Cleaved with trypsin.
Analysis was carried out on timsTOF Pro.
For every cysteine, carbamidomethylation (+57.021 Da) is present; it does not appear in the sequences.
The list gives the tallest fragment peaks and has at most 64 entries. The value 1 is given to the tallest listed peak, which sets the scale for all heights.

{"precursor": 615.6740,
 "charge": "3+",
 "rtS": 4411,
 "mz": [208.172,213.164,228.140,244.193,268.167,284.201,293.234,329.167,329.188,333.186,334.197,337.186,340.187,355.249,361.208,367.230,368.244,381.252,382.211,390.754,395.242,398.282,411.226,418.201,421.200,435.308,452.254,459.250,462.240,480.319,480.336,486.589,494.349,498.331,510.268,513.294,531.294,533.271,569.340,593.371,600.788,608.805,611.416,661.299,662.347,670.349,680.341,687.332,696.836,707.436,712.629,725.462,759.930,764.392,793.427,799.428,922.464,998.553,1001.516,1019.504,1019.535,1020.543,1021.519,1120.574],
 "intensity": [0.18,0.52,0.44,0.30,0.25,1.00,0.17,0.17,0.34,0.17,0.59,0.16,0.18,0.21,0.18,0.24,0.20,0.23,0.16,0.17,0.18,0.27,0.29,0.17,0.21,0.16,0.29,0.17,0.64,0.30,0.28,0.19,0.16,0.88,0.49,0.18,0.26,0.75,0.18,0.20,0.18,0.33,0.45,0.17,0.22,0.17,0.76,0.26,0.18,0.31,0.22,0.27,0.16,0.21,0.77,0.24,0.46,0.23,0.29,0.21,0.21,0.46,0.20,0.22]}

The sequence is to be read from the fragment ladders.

Precursor record: m/z 615.6740 | charge 3+ | neutral mass 1844.000 Da.

In the y series, reading runs from the C-terminus and begins at water plus a proton (19.018):
y2 333.186: +314.168 = a gap consistent with K + W
y3 462.240: +129.054 = E
y4 533.271: +71.031 = A
y5 680.341: +147.070 = F
y6 793.427: +113.086 = L/I
y7 922.464: +129.037 = E
y8 1019.535: +97.071 = P
y9 1120.574: +101.039 = T
The whole peptide (MH+) lies 724.43 above the last y ion, matching a stretch of undetermined residues

b series (read from the N-terminus; start 1.007, a proton):
b2 213.164: +212.157 = a gap consistent with L/I + V
b3 284.201: +71.037 = A
b5 498.331: +214.130 = a gap consistent with L/I + T
b6 611.416: +113.085 = L/I
b7 725.462: +114.046 = N

Partial sequence: (212.157 Da)A(214.130 Da)LNTPELFAE(314.168 Da). Any L could be I.

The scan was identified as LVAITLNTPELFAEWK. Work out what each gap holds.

212.157 Da is LV, whose residues add up to 212.152.
214.130 Da is IT, whose residues add up to 214.132.
314.168 Da is WK, whose residues add up to 314.174.
Calculated mass 1844.008 Da; observed 1844.000 Da.

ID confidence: firm
Fragment matches:
333.186 → y2
462.240 → y3
533.271 → y4
680.341 → y5
793.427 → y6
922.464 → y7
1019.535 → y8
510.268 → y8^2+
1120.574 → y9
213.164 → b2
284.201 → b3
498.331 → b5
611.416 → b6
725.462 → b7
1001.516 → y8-18
608.805 → y10-18^2+
480.319 → b5-18
707.436 → b7-18
340.187 → PEL internal